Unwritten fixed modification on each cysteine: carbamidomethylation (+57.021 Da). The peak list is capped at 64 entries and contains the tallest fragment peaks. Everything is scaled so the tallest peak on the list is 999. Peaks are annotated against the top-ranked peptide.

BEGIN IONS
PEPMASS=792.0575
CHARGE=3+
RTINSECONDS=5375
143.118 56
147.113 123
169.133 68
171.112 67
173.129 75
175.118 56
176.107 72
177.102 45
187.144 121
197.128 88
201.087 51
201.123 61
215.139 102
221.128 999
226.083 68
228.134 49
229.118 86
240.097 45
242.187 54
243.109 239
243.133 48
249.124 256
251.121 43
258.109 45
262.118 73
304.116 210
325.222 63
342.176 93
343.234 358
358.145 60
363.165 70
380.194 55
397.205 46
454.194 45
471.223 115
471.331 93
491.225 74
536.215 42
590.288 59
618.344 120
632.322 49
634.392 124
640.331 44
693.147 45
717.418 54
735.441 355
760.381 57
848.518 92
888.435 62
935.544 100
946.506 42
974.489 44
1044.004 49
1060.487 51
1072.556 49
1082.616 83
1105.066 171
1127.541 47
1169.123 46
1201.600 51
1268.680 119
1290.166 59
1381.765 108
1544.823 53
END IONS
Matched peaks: {"147.113": "y1", "632.322": "y6", "760.381": "y7", "888.435": "y8", "1072.556": "y10", "1201.600": "y11", "536.215": "b4", "242.187": "y2-H2O", "251.121": "a2"}
Candidates, best first:
  MFEQPVAEQIEAIQQAEDGLK [fairly confident, 90%]
PTMs: none | Calculated mass: 2373.1522 Da | Precursor mass error: -0.7 ppm | Matched intensity: 8% | Bonds covered: 7 of 20 | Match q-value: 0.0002

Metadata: The biological source of the sample is Bos taurus. Proteins were proteolysed with trypsin. The fragmentation method was HCD, and the measurements were made on Q Exactive HF.